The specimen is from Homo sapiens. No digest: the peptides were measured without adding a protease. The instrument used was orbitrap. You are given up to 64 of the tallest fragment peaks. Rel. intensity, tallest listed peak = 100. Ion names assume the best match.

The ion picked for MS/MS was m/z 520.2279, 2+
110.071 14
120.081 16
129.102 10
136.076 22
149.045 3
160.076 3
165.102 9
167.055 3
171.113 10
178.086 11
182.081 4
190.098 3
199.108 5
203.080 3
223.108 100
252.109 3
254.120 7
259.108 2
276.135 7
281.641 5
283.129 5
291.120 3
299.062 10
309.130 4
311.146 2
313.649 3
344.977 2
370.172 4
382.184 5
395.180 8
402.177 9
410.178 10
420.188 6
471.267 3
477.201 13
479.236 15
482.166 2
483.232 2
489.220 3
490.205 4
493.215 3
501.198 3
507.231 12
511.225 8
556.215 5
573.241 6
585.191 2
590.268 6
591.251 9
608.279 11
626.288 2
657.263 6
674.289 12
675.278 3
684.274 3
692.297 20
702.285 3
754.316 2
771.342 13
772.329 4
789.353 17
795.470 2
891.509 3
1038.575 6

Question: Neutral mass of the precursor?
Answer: 1038.441 Da; that is (m/z − 1.00728) times 2.

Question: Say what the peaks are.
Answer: 182.081 = y1 +Y, 283.129 = y2 +T, 420.188 = y3 +H, 591.251 = y5 +GN, 692.297 = y6 +T, 789.353 = y7 +P, 395.180 = y7++, 402.177 = y3-H2O, 259.108 = y4-NH3++, 573.241 = y5-H2O, 674.289 = y6-H2O, 675.278 = y6-NH3, 771.342 = y7-H2O, 772.329 = y7-NH3, 223.108 = a2, 511.225 = parent-H2O++, 171.113 = int(PT-CO), 199.108 = int(PT), 252.109 = int(NH), 309.130 = int(GNH), 370.172 = int(PTGN), 410.178 = int(TGNH), 507.231 = int(PTGNH), 608.279 = int(PTGNHT), 110.071 = imm H, 136.076 = imm Y

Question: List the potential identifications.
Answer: SYPTGNHTY
Confidence in the match: 0.99

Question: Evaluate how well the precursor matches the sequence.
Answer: Error in ppm: +0.6 (calculated m/z 520.2276).

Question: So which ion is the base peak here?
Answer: The ion observed at m/z 223.108 is a2. It represents the first 2 residues (SY), charge 1+, minus CO.

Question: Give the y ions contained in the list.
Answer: y1, y2, y3, y5, y6 and y7.